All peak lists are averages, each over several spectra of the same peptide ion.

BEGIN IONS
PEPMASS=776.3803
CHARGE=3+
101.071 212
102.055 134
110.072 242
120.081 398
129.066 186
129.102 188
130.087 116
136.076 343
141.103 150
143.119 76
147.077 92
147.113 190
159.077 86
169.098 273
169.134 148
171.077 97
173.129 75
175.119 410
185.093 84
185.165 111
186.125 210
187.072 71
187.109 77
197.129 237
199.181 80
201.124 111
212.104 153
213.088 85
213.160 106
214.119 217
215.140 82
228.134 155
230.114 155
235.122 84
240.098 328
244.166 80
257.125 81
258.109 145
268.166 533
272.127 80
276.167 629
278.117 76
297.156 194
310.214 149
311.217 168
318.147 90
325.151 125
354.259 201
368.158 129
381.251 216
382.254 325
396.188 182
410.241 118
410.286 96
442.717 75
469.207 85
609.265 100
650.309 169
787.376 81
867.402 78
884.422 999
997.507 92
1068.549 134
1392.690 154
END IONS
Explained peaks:
ion	m/z
y1 +R	175.119
y2 +T	276.167
y6	650.309
y7 +H	787.376
y8 +P	884.422
y8^2	442.717
y9 +I	997.507
y10 +A	1068.549
b2 +E(-18.01)Q	240.098
b3 +Q	368.158
b4 +T	469.207
y8-17	867.402
y14-18	1392.690
a2	212.104
PHGTTD internal	609.265
imm. Q	101.071
imm. H	110.072
imm. F	120.081
Sequence: E(-18.01)QQTSTFLGN(+0.98)GIAIPHGTTDTR - firm
Modifications: cyclisation to pyroglutamate on E1 and deamidation on N10
Cleavages seen: 10 of 21
Protein match: Multiphosphoryl transfer protein (fruB, P69811)
Location: 47-68
Residues whose order the peaks leave open: E1-Q2, S5-I12, G17-D20

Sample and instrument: This one is from Escherichia coli. The experiment used HCD for fragmentation.